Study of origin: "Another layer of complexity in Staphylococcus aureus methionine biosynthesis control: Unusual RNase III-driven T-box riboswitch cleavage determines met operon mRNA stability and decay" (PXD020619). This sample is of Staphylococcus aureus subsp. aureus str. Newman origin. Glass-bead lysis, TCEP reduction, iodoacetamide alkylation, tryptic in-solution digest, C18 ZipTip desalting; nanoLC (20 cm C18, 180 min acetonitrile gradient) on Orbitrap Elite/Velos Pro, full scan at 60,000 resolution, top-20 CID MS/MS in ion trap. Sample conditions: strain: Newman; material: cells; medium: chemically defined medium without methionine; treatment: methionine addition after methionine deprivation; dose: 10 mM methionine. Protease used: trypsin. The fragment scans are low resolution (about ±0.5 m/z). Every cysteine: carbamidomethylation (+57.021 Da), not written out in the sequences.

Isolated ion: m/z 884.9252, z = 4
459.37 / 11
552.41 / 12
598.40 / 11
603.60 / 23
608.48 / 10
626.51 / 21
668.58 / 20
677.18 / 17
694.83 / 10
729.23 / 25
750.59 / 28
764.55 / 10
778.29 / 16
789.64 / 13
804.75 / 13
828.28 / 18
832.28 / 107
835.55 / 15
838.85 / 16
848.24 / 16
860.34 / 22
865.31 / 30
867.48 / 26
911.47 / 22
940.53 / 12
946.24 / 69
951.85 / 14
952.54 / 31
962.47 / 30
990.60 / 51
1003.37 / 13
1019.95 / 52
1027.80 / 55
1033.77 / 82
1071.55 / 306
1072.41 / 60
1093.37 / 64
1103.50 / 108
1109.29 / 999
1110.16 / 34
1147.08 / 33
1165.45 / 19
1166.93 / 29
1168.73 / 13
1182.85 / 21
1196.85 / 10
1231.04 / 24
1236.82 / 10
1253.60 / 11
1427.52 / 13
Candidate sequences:
  VILNEDQHQQFFDTEDELVQYFLHQLCK | 90%
Calculated mass: 3535.6718 Da
Backbone bonds with an ion: 6 of 27
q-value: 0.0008
From protein: Uncharacterized protein (NWMN_0526, A0A0H3K768)
Taxon: Staphylococcus aureus
Order not shown by the fragments: V1-I2, N4-Q10, D13-T14, E15-K28
Ion assignments:
y14++ 911.47
y17+++ +FDT 729.23
y18++ +F 1166.93
y25+++ 1071.55
y26+++ +L 1109.29
b10++ 603.60
b12++ +FF 750.59